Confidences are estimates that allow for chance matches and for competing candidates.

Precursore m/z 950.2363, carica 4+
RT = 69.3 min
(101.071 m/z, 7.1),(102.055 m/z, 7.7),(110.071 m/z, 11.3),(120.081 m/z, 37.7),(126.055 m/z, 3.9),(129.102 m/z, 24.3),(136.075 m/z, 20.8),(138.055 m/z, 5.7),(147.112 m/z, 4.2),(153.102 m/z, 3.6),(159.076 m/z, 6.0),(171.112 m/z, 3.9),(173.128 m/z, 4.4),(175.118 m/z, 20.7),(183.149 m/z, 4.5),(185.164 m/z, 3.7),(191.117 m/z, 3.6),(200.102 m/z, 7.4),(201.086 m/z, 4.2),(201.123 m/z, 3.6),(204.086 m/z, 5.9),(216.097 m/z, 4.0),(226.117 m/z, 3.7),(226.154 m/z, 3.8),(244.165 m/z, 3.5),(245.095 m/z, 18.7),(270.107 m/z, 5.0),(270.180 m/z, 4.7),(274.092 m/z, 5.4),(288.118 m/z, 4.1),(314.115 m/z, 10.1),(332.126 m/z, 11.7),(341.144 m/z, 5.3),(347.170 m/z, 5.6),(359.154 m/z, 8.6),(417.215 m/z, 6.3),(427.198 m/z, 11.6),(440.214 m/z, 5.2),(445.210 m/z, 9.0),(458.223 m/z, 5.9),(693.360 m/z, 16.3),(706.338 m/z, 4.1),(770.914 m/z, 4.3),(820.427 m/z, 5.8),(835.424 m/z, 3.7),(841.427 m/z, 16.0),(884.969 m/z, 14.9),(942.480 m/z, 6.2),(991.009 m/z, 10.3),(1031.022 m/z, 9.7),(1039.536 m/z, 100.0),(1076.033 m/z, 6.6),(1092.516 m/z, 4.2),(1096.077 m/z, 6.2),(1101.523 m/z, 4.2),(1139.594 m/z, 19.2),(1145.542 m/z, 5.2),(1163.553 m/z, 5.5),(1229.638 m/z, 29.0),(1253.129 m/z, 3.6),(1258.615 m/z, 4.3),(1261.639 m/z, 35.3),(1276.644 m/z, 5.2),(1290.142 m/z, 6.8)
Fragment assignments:
175.118  y(1)
1139.594  y(9)
1261.639  y(21)^2
841.427  y(21)^3
159.076  b(2)
288.118  b(3)
359.154  b(4)
458.223  b(5)
1092.516  b(11)
1163.553  b(12)
1276.644  b(13)
1253.129  y(21)-17^2
270.107  b(3)-18
341.144  b(4)-18
440.214  b(5)-18
1145.542  b(12)-18
1258.615  b(13)-18
102.055  immonium E
120.081  immonium F
136.075  immonium Y
Candidate peptides:
* GTEAVGSTFLEAIPMSLPPDVEFNRPFLCILYDR (90%)
Elemental formula: C173H265N41O51S2; Monoisotopic mass: 3796.8845 Da; Precursor mass error: +8.3 ppm; Backbone bonds with an ion: 9 of 33; Protein match: Alpha-1-antiproteinase (SERPINA1, P34955); Order taken from the database: G1-T2, G6-E11, P14-R25, P26-D33

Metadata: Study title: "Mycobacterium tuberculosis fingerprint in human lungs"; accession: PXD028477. Species in the dataset: Homo sapiens and Mycobacterium tuberculosis H37Rv. The sample: material: exhaled breath condensate; extract: total protein, trypsin digest. Proteins were subjected to digestion with trypsin. The measurements were made on Q Exactive HF-X.